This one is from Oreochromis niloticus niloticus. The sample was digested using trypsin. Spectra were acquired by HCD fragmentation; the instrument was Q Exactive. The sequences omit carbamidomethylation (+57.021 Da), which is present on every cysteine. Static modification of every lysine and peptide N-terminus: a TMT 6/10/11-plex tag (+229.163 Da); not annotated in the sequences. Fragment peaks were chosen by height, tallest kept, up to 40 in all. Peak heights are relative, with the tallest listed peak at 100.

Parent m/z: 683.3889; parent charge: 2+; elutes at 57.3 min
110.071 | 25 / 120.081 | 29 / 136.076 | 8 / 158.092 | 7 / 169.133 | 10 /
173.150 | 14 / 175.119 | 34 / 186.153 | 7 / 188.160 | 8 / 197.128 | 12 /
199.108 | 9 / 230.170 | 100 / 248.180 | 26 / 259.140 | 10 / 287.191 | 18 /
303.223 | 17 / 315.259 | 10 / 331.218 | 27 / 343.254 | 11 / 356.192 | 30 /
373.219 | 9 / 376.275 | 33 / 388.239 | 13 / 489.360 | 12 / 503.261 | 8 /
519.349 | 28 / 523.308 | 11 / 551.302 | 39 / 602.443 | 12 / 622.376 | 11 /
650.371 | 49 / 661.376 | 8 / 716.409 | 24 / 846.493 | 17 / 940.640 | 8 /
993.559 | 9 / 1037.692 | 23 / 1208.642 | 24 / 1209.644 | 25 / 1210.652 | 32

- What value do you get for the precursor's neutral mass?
  The expression (m/z − 1.00728) × 2 evaluates to 1364.763 Da.

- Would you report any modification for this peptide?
  Nope.

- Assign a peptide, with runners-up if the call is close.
  GTYVPVFPTR
Estimated probability: 99%
Competing matches: none in contention

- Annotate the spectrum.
  m/z 230.17: whole tag
m/z 650.37: b4
m/z 551.30: b3
m/z 175.12: y1
m/z 356.19: y3-NH3
m/z 120.08: imm. F
m/z 716.41: y6
m/z 287.19: b1
m/z 846.49: b6
m/z 388.24: b2
m/z 523.31: a3
m/z 622.38: a4
m/z 259.14: y2-NH3
m/z 373.22: y3
m/z 993.56: b7
m/z 503.26: y4-NH3
m/z 136.08: imm. Y
m/z 158.09: y1-NH3

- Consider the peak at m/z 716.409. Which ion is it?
  Peak at m/z 716.409, assigned y6: the last 6 residues (PVFPTR), charge 1+.

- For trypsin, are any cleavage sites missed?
  It has none.

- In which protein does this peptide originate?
  protein-glutamine gamma-glutamyltransferase (f13a1b, I3K585), residues 134 to 143.

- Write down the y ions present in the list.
  y1, y3 and y6.